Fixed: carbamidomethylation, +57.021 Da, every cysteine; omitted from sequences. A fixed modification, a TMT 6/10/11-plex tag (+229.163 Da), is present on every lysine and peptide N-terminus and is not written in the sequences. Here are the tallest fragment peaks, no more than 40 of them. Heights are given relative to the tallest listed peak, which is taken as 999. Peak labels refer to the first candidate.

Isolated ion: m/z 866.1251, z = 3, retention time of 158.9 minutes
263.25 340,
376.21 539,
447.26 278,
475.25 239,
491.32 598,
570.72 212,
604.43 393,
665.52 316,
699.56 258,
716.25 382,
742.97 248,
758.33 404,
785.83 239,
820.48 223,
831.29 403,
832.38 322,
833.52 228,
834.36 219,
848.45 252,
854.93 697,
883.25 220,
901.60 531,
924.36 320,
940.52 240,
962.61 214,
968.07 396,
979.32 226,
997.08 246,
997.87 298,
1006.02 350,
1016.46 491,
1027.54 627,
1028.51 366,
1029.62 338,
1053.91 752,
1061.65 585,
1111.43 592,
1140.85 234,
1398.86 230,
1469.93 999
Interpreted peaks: 376.21 -> y1, 491.32 -> y2, 604.43 -> y3, 785.83 -> y11^2, 758.33 -> b5, 1027.54 -> b8, 570.72 -> b9^2, 883.25 -> b14^2, 940.52 -> b15^2, 997.08 -> b16^2, 1053.91 -> b17^2, 1111.43 -> b18^2, 1028.51 -> b8 iso1
Sequences that fit: {"GQEDVLGVLM[Oxidation]NSEFDLIDK": "probable"}
Calculated mass: 2595.3508 Da | Intensity explained: 36% | Bonds covered: 8 of 18 | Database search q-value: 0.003 | Source protein: Eukaryotic translation initiation factor 4G (PAPYR_1561, A0ABQ8URW8) | Protein's organism: Paratrimastix pyriformis | Observed mass: 2595.353 Da | Order taken from the database: G1-V5, L6-V8, M10-F14

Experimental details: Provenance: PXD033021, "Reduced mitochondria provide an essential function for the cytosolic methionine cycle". Organism of origin: Paratrimastix pyriformis. The sample: material: cells; tmt channels: differential centrifugation subcellular fractions (LOPIT). Proteins were subjected to digestion with trypsin. The instrument in this experiment was Orbitrap Fusion; ions were fragmented by CID. MS2 resolution: low (0.5 m/z tolerance).